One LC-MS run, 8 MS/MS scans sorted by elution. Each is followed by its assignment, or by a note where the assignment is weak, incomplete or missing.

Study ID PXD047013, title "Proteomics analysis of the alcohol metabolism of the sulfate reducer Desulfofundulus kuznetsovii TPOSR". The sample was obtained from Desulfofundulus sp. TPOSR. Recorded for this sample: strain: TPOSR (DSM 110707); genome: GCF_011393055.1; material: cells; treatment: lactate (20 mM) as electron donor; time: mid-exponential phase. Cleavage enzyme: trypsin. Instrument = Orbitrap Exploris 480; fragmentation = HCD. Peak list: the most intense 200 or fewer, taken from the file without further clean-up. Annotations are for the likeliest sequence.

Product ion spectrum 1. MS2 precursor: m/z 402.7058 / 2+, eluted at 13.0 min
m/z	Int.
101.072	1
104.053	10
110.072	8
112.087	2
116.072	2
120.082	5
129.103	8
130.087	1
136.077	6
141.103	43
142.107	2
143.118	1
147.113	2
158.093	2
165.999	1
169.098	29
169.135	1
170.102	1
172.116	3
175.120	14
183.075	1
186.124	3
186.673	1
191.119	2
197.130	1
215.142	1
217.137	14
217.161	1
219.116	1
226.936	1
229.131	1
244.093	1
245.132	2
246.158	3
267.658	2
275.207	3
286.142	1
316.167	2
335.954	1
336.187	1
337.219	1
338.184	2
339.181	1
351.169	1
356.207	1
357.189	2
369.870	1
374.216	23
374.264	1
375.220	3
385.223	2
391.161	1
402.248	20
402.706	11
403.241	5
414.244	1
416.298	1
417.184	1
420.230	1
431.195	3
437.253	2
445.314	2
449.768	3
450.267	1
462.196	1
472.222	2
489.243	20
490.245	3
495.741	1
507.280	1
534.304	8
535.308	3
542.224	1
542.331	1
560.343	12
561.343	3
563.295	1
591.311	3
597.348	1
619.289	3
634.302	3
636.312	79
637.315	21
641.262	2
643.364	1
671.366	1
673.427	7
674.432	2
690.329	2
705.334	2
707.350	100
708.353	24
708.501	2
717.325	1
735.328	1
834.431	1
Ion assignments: 175.12 [y1], 246.16 [y2], 374.22 [y3], 489.24 [y4], 636.31 [y5], 707.35 [y6], 169.10 [b2], 316.17 [b3], 431.20 [b4], 158.09 [y1-NH3], 229.13 [y2-NH3], 356.21 [y3-H2O], 357.19 [y3-NH3], 472.22 [y4-NH3], 619.29 [y5-NH3], 690.33 [y6-NH3], 542.22 [b5-NH3], 141.10 [a2], 402.71 [precursor++], 191.12 [int. AF-CO], 219.12 [int. AF], 244.09 [int. DQ], 391.16 [int. FDQ], 101.07 [Q immonium], 112.09 [R-NH3 immonium], 120.08 [F immonium], 142.11 [a2 M+1], 170.10 [b2 M+1], 375.22 [y3 M+1], 490.25 [y4 M+1], 637.32 [y5 M+1], 708.35 [y6 M+1]
Peptide call: PAFDQAR (secure)
Elemental formula: C35H53N11O11
Share of listed intensity explained: 70%
Cleavages seen: 6 of 6
Order not fixed by the main ion series: none

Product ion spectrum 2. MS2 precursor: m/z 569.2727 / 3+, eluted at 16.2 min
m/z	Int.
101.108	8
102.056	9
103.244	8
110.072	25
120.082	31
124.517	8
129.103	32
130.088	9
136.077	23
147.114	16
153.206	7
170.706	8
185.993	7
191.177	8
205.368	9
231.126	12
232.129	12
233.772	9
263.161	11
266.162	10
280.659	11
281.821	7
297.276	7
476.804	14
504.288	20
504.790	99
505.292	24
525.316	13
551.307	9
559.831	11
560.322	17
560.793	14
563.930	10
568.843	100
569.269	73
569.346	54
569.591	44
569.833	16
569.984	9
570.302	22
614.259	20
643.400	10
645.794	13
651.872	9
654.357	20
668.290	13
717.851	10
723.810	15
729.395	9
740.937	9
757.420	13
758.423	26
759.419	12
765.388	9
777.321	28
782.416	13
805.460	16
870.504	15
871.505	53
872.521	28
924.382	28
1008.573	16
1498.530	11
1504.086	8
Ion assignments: 147.11 [y1], 525.32 [y4], 263.16 [y4++], 654.36 [y5], 782.42 [y6], 614.26 [b6], 777.32 [b7], 924.38 [b8], 723.81 [b12++], 129.10 [y1-H2O], 130.09 [y1-NH3], 765.39 [y6-NH3], 569.27 [precursor+++], 101.11 [K immonium], 102.06 [E immonium], 110.07 [H immonium], 120.08 [F immonium], 136.08 [Y immonium]
Peptide call: (pyro)-EGSSDRYFQEHQLK (favoured)

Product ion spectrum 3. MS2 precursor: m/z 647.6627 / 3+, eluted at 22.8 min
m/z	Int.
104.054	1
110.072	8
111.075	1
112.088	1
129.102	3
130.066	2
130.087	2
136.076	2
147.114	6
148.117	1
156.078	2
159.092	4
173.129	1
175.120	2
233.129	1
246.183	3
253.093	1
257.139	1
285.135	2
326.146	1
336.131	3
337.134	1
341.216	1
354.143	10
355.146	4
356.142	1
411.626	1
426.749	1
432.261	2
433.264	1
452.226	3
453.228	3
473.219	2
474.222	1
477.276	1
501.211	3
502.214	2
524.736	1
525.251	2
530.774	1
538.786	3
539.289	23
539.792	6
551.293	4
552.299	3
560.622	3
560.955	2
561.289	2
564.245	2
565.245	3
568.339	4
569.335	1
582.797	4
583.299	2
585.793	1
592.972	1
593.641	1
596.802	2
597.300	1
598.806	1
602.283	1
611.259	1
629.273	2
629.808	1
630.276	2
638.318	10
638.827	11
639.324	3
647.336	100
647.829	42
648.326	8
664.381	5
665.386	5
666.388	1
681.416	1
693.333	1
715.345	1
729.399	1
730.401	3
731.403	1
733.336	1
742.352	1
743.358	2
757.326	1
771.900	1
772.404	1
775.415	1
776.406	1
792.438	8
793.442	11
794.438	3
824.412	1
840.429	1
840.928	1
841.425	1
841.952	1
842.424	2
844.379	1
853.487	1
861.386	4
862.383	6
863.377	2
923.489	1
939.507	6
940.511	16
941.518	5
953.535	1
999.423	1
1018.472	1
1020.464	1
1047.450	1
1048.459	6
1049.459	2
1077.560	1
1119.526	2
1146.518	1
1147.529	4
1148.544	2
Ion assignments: 147.11 [y1], 568.34 [y5], 681.42 [y6], 341.22 [y6++], 426.75 [y8++], 953.54 [y9], 477.28 [y9++], 771.90 [y14++], 840.43 [y15++], 560.62 [y15+++], 592.97 [y16+++], 757.33 [b6], 630.28 [b11++], 715.35 [b13++], 129.10 [y1-H2O], 130.09 [y1-NH3], 664.38 [y6-NH3], 564.25 [b10-H2O++], 742.35 [b14-NH3++], 233.13 [a2], 104.05 [M immonium], 110.07 [H immonium], 112.09 [R-NH3 immonium], 136.08 [Y immonium], 111.08 [H immonium M+1], 148.12 [y1 M+1], 560.96 [y15+++ M+1], 561.29 [y15+++ M+2], 665.39 [y6-NH3 M+1], 666.39 [y6-NH3 M+2], 772.40 [y14++ M+1], 840.93 [y15++ M+1], 841.43 [y15++ M+2]
Peptide call: YPHMDIVMTGNIGAHRK selected as M+1 (secure)
Elemental formula: C84H134N26O23S2
Share of listed intensity explained: 14%
Cleavages seen: 10 of 16
Order not fixed by the main ion series: M4-I6, V7-M8, G10-N11, A14-R16

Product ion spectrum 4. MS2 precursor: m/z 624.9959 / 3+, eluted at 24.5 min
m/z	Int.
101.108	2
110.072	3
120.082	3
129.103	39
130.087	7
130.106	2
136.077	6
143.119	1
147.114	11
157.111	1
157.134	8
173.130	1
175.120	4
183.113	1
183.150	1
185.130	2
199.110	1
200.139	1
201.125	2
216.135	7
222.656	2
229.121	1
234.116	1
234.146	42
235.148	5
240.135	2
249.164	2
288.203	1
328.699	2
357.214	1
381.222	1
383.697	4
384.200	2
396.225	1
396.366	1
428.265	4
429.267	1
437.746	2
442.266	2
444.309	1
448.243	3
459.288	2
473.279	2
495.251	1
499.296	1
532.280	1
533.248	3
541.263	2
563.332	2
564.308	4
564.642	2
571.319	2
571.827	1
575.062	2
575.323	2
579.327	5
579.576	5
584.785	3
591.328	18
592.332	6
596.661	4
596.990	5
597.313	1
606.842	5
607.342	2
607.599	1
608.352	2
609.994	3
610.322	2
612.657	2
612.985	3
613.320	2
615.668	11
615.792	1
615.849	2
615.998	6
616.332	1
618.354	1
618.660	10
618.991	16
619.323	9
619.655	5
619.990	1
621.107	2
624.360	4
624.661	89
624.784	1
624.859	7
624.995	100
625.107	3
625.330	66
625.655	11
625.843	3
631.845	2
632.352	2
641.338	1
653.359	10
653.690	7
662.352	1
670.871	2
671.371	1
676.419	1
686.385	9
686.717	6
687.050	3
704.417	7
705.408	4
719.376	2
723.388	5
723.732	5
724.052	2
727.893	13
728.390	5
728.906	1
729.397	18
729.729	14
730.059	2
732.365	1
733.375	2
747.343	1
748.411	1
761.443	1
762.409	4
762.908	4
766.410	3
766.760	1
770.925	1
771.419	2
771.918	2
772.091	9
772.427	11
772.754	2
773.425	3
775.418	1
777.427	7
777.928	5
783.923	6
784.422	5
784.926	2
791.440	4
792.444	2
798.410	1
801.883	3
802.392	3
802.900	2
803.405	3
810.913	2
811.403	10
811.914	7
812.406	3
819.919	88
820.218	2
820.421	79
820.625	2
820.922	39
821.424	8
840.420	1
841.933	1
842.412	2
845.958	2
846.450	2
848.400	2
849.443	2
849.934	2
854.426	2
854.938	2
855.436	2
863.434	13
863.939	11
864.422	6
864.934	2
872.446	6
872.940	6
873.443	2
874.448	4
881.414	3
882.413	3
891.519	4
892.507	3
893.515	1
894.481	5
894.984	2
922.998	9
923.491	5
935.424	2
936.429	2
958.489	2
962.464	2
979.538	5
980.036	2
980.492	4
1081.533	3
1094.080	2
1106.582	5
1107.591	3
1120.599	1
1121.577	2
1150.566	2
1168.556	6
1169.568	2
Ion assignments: 147.11 [y1], 234.15 [y2], 383.70 [y6++], 881.41 [y7], 980.49 [y8], 1081.53 [y9], 541.26 [y9++], 1168.56 [y10], 584.79 [y10++], 641.34 [y11++], 801.88 [y14++], 428.27 [b4], 591.33 [b5], 704.42 [b6], 791.44 [b7], 396.23 [b7++], 892.51 [b8], 1106.58 [b10], 631.85 [b11++], 762.41 [b13++], 819.92 [b14++], 863.43 [b15++], 129.10 [y1-H2O], 130.09 [y1-NH3], 216.14 [y2-H2O], 962.46 [y8-H2O], 1150.57 [y10-H2O], 849.44 [y15-H2O++], 849.93 [y15-NH3++], 437.75 [b8-H2O++], 810.91 [b14-H2O++], 811.40 [b14-NH3++], 854.43 [b15-H2O++], 854.94 [b15-NH3++], 563.33 [a5], 676.42 [a6], 618.66 [precursor-H2O+++], 618.99 [precursor-NH3+++], 624.66 [precursor+++], 173.13 [int. LS-CO], 183.11 [int. LS-H2O], 201.13 [int. LS], 533.25 [int. DRFN], 101.11 [K immonium], 120.08 [F immonium], 136.08 [Y immonium], 130.11 [y1-H2O M+1], 235.15 [y2 M+1], 384.20 [y6++ M+1], 429.27 [b4 M+1], 592.33 [b5 M+1], 619.32 [precursor-NH3+++ M+1], 619.66 [precursor-NH3+++ M+2], 619.99 [precursor-NH3+++ M+3], 625.00 [precursor+++ M+1], 625.33 [precursor+++ M+2], 632.35 [b11++ M+1], 762.91 [b13++ M+1], 792.44 [b7 M+1], 820.42 [b14++ M+1], 820.92 [b14++ M+2], 821.42 [b14++ M+3], 855.44 [b15-NH3++ M+1], 863.94 [b15++ M+1], 882.41 [y7 M+1], 893.52 [b8 M+1], 1107.59 [b10 M+1], 1169.57 [y10 M+1]
Peptide call: RITGYLSTVDRFNDSK selected as M+1 (secure)
Elemental formula: C81H130N24O27
Share of listed intensity explained: 65%
Cleavages seen: 12 of 15
Order not fixed by the main ion series: R1-I2, T3-G4, F12-N13

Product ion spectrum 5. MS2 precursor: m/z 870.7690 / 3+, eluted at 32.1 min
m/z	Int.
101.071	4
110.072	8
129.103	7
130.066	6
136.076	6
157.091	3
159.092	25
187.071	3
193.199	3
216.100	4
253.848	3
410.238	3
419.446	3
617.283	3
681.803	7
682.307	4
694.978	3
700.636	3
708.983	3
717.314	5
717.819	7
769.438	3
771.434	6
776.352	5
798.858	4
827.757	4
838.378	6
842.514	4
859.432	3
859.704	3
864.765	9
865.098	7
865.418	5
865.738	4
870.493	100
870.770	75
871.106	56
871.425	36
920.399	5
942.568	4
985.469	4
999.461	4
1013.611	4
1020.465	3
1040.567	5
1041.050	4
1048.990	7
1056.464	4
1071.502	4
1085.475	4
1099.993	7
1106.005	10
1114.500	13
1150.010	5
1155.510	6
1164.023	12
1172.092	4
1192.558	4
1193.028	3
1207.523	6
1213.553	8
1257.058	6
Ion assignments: 942.57 [y10], 1013.61 [y11], 617.28 [b10++], 681.80 [b11++], 717.31 [b12++], 798.86 [b13++], 920.40 [b16++], 129.10 [y1-H2O], 864.77 [precursor-NH3+++], 110.07 [H immonium], 136.08 [Y immonium], 682.31 [b11++ M+1], 717.82 [b12++ M+1], 865.10 [precursor-NH3+++ M+1]
Peptide call: MHANHREEIDEAYAGDIVAAVGLK selected as M+1 (probable)
Elemental formula: C112H177N33O37S
Share of listed intensity explained: 14%
Cleavages seen: 6 of 23
Order not fixed by the main ion series: M1-D10, G15-D16, I17-K24

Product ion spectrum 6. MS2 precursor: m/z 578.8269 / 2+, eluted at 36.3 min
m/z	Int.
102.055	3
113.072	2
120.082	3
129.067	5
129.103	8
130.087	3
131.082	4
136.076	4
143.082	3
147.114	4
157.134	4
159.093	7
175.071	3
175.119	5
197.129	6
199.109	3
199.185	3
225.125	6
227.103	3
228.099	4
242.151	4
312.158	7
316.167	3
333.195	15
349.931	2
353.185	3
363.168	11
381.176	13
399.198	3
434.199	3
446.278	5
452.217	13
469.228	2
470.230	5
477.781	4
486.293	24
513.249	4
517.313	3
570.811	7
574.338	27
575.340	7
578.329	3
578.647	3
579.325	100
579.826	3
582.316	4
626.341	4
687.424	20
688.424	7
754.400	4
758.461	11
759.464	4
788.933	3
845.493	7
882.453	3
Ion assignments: 147.11 [y1], 333.20 [y2], 446.28 [y3], 517.31 [y4], 574.34 [y5], 687.42 [y6], 758.46 [y7], 845.49 [y8], 225.13 [b2], 312.16 [b3], 470.23 [b5], 129.10 [y1-H2O], 130.09 [y1-NH3], 316.17 [y2-NH3], 381.18 [b4-H2O], 452.22 [b5-H2O], 197.13 [a2], 129.07 [int. GA], 175.07 [int. SS], 242.15 [int. ALG], 102.06 [E immonium], 159.09 [W immonium], 575.34 [y5 M+1], 688.42 [y6 M+1], 759.46 [y7 M+1]
Peptide call: (pyro)-ELSSALGAIWK (favoured)

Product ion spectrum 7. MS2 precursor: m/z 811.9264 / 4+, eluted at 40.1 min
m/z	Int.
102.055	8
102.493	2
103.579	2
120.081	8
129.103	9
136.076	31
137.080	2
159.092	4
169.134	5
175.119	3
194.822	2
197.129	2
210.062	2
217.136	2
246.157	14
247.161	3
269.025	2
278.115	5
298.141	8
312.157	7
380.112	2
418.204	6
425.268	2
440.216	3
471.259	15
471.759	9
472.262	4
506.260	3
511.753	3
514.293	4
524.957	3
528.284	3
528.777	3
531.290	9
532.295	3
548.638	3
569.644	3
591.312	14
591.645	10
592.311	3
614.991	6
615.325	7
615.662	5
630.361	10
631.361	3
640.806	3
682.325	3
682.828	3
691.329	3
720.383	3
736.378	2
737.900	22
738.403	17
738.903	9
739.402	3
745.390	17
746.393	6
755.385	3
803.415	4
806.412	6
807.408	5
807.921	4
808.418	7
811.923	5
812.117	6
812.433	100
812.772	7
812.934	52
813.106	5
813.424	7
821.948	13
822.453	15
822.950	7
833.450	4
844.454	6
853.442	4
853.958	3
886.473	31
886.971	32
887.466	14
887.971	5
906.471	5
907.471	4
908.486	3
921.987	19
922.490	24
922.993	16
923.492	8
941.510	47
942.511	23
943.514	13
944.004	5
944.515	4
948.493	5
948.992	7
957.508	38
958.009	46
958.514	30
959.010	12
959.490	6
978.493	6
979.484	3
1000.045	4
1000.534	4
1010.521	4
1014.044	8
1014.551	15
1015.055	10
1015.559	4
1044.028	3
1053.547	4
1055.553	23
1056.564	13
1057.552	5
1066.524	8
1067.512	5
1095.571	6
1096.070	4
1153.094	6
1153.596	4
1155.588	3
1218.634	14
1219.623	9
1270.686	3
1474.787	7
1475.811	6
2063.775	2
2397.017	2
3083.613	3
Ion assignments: 175.12 [y1], 246.16 [y2], 418.20 [y4], 531.29 [y5], 630.36 [y6], 745.39 [y7], 844.45 [y8], 941.51 [y9], 471.26 [y9++], 1055.55 [y10], 528.28 [y10++], 1218.63 [y11], 506.26 [b4], 720.38 [b6], 978.49 [b8], 1474.79 [b13], 737.90 [b13++], 821.95 [b15++], 886.47 [b16++], 591.31 [b16+++], 921.99 [b17++], 614.99 [b17+++], 957.51 [b18++], 1014.04 [b19++], 1095.57 [b20++], 1000.53 [b28+++], 615.33 [b10-H2O++], 948.49 [b18-H2O++], 948.99 [b18-NH3++], 169.13 [int. PV-CO], 197.13 [int. PV], 278.12 [int. YN], 298.14 [int. PAE], 312.16 [int. PVD], 440.22 [int. PAEAA], 102.06 [E immonium], 120.08 [F immonium], 136.08 [Y immonium], 137.08 [Y immonium M+1], 247.16 [y2 M+1], 471.76 [y9++ M+1], 472.26 [y9++ M+2], 532.30 [y5 M+1], 591.65 [b16+++ M+1], 631.36 [y6 M+1], 738.40 [b13++ M+1], 738.90 [b13++ M+2], 739.40 [b13++ M+3], 746.39 [y7 M+1], 822.45 [b15++ M+1], 822.95 [b15++ M+2], 886.97 [b16++ M+1], 887.47 [b16++ M+2], 887.97 [b16++ M+3], 922.49 [b17++ M+1], 922.99 [b17++ M+2], 923.49 [b17++ M+3], 942.51 [y9 M+1], 943.51 [y9 M+2], 944.52 [y9 M+3], 958.01 [b18++ M+1], 958.51 [b18++ M+2], 959.01 [b18++ M+3], 1014.55 [b19++ M+1], 1015.06 [b19++ M+2], 1015.56 [b19++ M+3], 1056.56 [y10 M+1], 1096.07 [b20++ M+1]
Peptide call: FTKETIED(me)LRGGLPAEAALYNPVDVLGDAR (uncertain); FTKETIE(me)DLRGGLPAEAALYNPVDVLGDAR (outside chance)
The doubt is over which residue is modified.

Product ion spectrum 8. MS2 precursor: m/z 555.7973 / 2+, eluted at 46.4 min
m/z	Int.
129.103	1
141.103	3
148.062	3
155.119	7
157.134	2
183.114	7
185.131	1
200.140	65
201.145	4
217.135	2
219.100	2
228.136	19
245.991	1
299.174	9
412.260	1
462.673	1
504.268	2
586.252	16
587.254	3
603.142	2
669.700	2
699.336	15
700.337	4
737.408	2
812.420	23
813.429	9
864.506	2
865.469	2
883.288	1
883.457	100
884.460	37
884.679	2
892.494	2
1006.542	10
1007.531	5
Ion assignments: none
Peptide call: no peptide assigned